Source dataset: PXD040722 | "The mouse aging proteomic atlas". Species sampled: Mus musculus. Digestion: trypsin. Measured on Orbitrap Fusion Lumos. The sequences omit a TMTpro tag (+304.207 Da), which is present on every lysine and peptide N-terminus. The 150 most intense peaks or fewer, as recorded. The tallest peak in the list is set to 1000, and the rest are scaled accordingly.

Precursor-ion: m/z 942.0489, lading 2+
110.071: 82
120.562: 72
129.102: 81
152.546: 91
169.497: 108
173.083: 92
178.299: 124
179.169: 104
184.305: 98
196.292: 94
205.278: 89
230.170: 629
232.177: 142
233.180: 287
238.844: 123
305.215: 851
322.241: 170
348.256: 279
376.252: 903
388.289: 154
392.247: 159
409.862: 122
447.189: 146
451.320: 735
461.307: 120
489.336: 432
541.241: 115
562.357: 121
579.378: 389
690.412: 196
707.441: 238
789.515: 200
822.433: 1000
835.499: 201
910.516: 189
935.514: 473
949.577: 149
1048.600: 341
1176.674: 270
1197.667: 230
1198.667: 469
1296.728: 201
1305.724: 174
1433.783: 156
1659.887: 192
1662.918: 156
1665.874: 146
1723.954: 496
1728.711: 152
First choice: AIW[Dioxidation]DLLQQQK
How sure: strong
Modifications: dioxidation on W3
Chemical formula: C73[13C]14H141N17[15N]4O24
Calculated monoisotopic mass: 1882.0809 Da
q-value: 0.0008
Observed mass: 1882.083 Da
Explained peaks: 305.215 is tag ion, 348.256 is a_1, 376.252 is b_1, 447.189 is int IW[Dioxidation]D, 451.320 is y_1, 489.336 is b_2, 562.357 is y_2-NH3, 579.378 is y_2, 690.412 is y_3-NH3, 707.441 is y_3, 822.433 is b_4, 835.499 is y_4, 935.514 is b_5, 1048.600 is b_6, 1176.674 is b_7